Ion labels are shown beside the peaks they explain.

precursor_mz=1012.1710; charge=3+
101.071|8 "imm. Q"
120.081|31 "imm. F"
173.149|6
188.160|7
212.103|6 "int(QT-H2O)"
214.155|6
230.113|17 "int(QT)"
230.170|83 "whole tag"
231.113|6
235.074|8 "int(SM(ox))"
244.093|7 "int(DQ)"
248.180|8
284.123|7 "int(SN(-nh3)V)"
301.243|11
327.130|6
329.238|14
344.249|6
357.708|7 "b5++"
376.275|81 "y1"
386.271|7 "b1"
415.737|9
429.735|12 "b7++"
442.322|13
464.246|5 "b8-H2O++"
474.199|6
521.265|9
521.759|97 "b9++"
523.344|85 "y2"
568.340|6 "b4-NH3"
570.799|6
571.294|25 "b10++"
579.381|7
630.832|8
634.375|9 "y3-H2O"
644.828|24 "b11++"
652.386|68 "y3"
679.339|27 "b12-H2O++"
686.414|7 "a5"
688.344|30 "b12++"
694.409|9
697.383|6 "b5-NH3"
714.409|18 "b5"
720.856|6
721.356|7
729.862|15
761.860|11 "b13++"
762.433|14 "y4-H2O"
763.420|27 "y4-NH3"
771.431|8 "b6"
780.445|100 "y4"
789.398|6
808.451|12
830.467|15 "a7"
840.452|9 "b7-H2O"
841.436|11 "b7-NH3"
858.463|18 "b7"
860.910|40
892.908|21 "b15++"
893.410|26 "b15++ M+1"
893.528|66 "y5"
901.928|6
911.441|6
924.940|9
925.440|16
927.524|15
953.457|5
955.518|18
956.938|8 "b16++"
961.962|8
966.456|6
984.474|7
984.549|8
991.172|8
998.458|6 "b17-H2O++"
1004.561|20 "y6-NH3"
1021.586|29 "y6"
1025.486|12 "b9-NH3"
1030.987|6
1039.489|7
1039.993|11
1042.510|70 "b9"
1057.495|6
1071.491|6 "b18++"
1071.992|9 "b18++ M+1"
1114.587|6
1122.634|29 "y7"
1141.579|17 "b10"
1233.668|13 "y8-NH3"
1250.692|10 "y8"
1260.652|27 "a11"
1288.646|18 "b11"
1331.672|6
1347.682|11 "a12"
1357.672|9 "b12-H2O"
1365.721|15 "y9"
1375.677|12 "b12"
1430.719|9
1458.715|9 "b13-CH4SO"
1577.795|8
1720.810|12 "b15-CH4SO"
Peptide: (tmt)-RAGAEGSSN(-nh3)VFSM(ox)FDQTQIQEFK(tmt)
P(correct): 65%
Alternative assignments: none found

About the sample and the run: Material from Mus musculus was analysed. Sample details: strain: C57BL/6J; material: quadriceps muscle; extract: TiO2 phosphopeptide enrichment (acetyl-lysine flow-through); sex: female; mixed groups: young, aged, aged + Corylin, pooled reference. For digestion, trypsin was used. The measurements were made on Orbitrap Fusion Lumos.